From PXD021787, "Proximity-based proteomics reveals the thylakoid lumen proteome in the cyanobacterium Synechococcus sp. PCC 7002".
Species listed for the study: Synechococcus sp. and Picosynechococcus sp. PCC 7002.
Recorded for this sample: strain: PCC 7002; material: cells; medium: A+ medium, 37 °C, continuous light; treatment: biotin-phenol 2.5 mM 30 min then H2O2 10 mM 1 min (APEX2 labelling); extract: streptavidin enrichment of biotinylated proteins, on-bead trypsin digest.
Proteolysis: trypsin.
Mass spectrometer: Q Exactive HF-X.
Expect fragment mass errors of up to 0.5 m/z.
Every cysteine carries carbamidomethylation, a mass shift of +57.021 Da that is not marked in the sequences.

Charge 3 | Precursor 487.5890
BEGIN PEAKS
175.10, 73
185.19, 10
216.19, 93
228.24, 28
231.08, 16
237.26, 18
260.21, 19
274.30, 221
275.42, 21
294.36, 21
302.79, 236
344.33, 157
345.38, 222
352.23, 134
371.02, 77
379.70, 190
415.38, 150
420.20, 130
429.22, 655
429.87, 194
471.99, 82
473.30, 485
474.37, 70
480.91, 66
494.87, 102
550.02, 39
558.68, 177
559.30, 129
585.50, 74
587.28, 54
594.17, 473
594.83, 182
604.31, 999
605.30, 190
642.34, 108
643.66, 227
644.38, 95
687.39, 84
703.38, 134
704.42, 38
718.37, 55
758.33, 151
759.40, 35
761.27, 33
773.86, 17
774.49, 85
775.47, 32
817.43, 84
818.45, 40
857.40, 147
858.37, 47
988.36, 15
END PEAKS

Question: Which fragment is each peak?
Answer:
- 175.10: y1
- 274.30: y2
- 345.38: y3
- 473.30: y4
- 604.31: y5
- 302.79: y5++
- 703.38: y6
- 352.23: y6++
- 774.49: y7
- 216.19: b2
- 559.30: b5
- 344.33: b6++
- 758.33: b7
- 379.70: b7++
- 857.40: b8
- 429.22: b8++
- 494.87: b9++
- 558.68: b10++
- 594.17: b11++
- 643.66: b12++
- 587.28: y5-NH3
- 420.20: b8-H2O++
- 585.50: b11-H2O++
- 687.39: b6 or y12++
- 474.37: y4 isotope
- 605.30: y5 isotope
- 704.42: y6 isotope
- 759.40: b7 isotope
- 775.47: y7 isotope
- 858.37: b8 isotope

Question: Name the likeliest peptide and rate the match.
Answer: SKDDLQAVMQAVR
Confidence in the match: almost certain, 99%

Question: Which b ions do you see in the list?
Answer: b2, b5, b6, b7, b8, b9, b10, b11 and b12.

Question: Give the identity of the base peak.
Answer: m/z 604.31 is labelled y5, which refers to the last 5 residues (MQAVR), charge 1+.

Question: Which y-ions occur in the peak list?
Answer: y1, y2, y3, y4, y5, y6 and y7.